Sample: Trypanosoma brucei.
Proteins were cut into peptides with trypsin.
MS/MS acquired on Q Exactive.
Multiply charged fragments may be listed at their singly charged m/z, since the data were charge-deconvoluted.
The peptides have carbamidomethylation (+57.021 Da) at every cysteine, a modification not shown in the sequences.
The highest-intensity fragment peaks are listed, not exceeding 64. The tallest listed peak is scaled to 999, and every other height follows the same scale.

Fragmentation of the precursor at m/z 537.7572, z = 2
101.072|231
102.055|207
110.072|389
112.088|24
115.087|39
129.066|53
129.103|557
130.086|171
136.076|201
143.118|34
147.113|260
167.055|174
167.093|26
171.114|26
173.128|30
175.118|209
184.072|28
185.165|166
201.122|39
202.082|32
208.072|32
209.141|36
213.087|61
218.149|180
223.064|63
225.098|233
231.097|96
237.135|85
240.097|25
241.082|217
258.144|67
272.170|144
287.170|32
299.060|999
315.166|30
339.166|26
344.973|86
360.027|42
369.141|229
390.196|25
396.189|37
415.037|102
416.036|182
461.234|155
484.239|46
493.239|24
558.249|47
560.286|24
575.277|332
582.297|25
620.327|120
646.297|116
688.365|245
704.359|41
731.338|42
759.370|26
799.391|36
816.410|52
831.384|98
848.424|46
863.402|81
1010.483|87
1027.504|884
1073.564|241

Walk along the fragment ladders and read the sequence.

Charge 2+ and m/z 537.7572 put the neutral mass of the precursor at 1073.500 Da.

Stepping through the y ions from the C-terminus, beginning from water plus a proton (19.018):
y1 147.113: +128.095 = K
y2 218.149: +71.036 = A
y4 390.196: +172.047 = a gap that may be D + G (this step gives no order)
y5 461.234: +71.038 = A
y6 575.277: +114.043 = N
y7 688.365: +113.088 = L/I
y8 816.410: +128.045 = Q
Beyond the last y ion, up to the whole peptide (MH+): 258.10 = a gap consistent with E + E

Putting the steps together: {258.10}QLNA{172.047}AK. This is not a full sequence. I and L are not distinguished.

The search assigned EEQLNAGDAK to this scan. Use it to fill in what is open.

Gap 258.10 -> EE (258.085)
Gap 172.047 -> GD (172.048)
Total: 1073.499 Da calculated, 1073.500 Da from the precursor.

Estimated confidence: near certain, 99%
Peak identities: imm(Q) at 101.07; a(1) at 102.06; y(1)-H2O at 129.10; y(1)-NH3 at 130.09; y(1) at 147.11; y(2)-NH3 at 201.12; y(2) at 218.15; a(2) at 231.10; b(2)-H2O at 241.08; y(3)-H2O at 315.17; b(3)-H2O at 369.14; y(4) at 390.20; y(5) at 461.23; y(6)-NH3 at 558.25; y(6) at 575.28; y(7) at 688.37; y(8)-NH3 at 799.39; y(8) at 816.41